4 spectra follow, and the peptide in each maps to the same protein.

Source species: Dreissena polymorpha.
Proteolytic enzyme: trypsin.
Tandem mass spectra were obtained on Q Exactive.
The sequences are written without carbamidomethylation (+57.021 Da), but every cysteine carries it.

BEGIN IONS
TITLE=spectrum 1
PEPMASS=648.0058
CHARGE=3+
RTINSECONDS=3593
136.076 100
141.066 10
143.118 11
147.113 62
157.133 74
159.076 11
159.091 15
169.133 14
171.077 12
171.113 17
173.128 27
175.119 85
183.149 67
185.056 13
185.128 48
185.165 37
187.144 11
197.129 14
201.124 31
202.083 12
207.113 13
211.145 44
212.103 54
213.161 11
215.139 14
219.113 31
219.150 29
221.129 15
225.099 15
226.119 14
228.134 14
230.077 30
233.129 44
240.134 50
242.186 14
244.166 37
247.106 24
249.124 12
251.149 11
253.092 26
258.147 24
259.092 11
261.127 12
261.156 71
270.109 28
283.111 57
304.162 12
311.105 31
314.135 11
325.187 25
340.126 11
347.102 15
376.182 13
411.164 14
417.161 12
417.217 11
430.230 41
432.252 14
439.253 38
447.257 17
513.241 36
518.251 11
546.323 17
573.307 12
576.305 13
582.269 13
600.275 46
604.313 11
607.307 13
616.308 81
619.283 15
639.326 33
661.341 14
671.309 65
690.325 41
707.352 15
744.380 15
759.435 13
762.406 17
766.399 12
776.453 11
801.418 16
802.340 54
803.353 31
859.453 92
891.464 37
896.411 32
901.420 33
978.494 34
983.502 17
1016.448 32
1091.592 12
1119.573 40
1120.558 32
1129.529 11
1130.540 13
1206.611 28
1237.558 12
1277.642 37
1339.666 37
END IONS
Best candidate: M(+15.99)YSALKIPYPTDVSNVK - 0.99
Peak labels: 136.076 is imm(Y); 147.113 is y1; 247.106 is b2-64; 283.111 is a2; 311.105 is b2; 314.135 is internal-PTD; 430.230 is y8(2+); 447.257 is y4; 546.323 is y5; 582.269 is b5; 661.341 is y6; 690.325 is b12-17(2+); 744.380 is y7-18; 759.435 is b7-64; 762.406 is y7; 859.453 is y8; 1119.573 is y10

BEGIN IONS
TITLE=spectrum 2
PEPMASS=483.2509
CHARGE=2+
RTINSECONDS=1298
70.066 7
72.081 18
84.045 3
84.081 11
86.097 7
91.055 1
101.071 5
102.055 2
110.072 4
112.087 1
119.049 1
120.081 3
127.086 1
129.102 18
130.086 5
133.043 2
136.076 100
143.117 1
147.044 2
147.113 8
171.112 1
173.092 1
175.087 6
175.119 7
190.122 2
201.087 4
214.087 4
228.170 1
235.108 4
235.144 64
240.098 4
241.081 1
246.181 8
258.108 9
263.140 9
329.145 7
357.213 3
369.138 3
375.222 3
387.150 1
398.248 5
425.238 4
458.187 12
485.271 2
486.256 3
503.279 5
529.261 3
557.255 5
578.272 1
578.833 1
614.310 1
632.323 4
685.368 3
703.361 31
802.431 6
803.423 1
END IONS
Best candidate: YVAEQEVK - 0.99
Peak labels: 72.081 is imm(V); 84.045 is imm(E-18); 84.081 is imm(K-17); 101.071 is imm(Q); 102.055 is imm(E); 129.102 is y1-18; 130.086 is y1-17; 136.076 is imm(Y); 143.117 is internal-VA-28; 147.113 is y1; 171.112 is internal-VA; 173.092 is internal-AE-28; 201.087 is internal-AE; 228.170 is y2-18; 235.144 is a2; 240.098 is internal-EQ-18; 246.181 is y2; 258.108 is internal-EQ; 263.140 is b2; 329.145 is internal-AEQ; 357.213 is y3-18; 369.138 is internal-EQE-18; 375.222 is y3; 387.150 is internal-EQE; 458.187 is internal-AEQE; 485.271 is y4-18; 486.256 is y4-17; 503.279 is y4; 614.310 is y5-18; 632.323 is y5; 703.361 is y6; 802.431 is y7

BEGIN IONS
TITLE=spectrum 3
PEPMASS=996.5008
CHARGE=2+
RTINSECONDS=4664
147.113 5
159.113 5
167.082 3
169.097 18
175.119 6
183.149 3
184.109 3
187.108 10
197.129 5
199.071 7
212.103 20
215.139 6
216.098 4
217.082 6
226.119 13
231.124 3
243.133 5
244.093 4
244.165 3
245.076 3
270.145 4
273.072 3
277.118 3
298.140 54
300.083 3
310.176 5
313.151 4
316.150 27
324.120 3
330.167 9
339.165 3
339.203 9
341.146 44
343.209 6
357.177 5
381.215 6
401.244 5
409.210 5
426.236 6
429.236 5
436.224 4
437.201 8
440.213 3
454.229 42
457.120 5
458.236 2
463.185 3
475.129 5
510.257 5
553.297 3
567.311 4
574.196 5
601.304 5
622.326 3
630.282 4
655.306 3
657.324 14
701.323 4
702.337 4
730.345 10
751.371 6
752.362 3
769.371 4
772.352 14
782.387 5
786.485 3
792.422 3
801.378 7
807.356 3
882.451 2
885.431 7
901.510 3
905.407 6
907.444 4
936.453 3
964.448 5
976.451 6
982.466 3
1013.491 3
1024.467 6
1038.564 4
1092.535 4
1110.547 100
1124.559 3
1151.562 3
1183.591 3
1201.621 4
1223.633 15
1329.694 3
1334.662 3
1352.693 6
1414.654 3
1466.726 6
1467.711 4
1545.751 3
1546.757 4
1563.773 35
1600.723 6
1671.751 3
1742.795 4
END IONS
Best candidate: VSELPNELPQIDFEAYK - 0.99
Peak labels: 147.113 is y1; 159.113 is a2; 169.097 is b2-18; 184.109 is internal-PN-28; 187.108 is b2; 199.071 is internal-SE-18; 212.103 is internal-PN; 215.139 is internal-EL-28; 216.098 is internal-NE-28; 217.082 is internal-SE; 226.119 is internal-PQ; 243.133 is internal-EL; 244.093 is internal-NE; 277.118 is internal-FE; 298.140 is b3-18; 310.176 is y2; 316.150 is b3; 330.167 is internal-SEL; 339.165 is internal-NEL-18; 339.203 is internal-LPQ; 341.146 is internal-PNE; 357.177 is internal-NEL; 381.215 is y3; 429.236 is b4; 454.229 is internal-ELPN; 463.185 is internal-DFEA; 510.257 is y4; 622.326 is b6-18; 657.324 is y5; 730.345 is internal-PQIDFE; 751.371 is b7-18; 769.371 is b7; 772.352 is y6; 782.387 is y13(2+); 882.451 is b8; 885.431 is y7; 1013.491 is y8; 1092.535 is y9-18; 1110.547 is y9; 1223.633 is y10; 1334.662 is y11-18; 1466.726 is y12; 1545.751 is y13-18; 1546.757 is y13-17; 1563.773 is y13

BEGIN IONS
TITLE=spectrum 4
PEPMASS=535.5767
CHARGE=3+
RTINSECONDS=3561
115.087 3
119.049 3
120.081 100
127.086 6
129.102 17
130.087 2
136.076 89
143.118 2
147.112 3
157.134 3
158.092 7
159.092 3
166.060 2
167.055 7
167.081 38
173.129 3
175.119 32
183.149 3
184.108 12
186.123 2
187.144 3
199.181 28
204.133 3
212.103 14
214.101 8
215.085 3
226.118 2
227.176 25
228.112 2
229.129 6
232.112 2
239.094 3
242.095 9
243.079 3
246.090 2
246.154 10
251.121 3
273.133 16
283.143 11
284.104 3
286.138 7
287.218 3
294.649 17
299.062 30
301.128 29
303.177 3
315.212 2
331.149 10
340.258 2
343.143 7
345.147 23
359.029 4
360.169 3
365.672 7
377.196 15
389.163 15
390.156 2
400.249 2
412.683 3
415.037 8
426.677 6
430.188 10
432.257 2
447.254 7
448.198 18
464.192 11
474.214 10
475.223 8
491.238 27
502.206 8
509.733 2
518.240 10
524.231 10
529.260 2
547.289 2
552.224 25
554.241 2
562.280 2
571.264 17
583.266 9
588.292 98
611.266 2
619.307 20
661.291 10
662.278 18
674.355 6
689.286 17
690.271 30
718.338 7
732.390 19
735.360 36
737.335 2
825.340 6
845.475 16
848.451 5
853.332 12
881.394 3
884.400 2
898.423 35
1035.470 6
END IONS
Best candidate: QMFYHYFPNMAR - 0.99
Peak labels: 120.081 is imm(F); 136.076 is imm(Y); 158.092 is y1-17; 175.119 is y1; 184.108 is internal-PN-28; 212.103 is internal-PN; 229.129 is y2-17; 232.112 is a2; 242.095 is b2-18; 243.079 is b2-17; 246.090 is internal-NM; 246.154 is y2; 273.133 is internal-YH-28; 286.138 is y5-17(2+); 294.649 is y5(2+); 301.128 is internal-YH; 343.143 is internal-PNM; 345.147 is b5-18(2+); 360.169 is y3-17; 377.196 is y3; 389.163 is b3-18; 426.677 is b6-18(2+); 448.198 is internal-FYH; 464.192 is internal-YHY; 474.214 is y4-17; 491.238 is y4; 509.733 is y8-17(2+); 518.240 is y8(2+); 552.224 is b4-18; 571.264 is y5-17; 588.292 is y5; 689.286 is b5-18; 690.271 is b5-17; 718.338 is y6-17; 735.360 is y6; 853.332 is b6-17; 881.394 is y7-17; 898.423 is y7; 1035.470 is y8

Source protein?
ATP synthase subunit d, mitochondrial (DPMN_025155, A0A9D4LQS5).

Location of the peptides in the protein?
VSELPNELPQIDFEAYK (42-58), MYSALKIPYPTDVSNVK (73-89), YVAEQEVK (106-113), QMFYHYFPNMAR (136-147).

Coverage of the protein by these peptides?
54/224 residues (24%).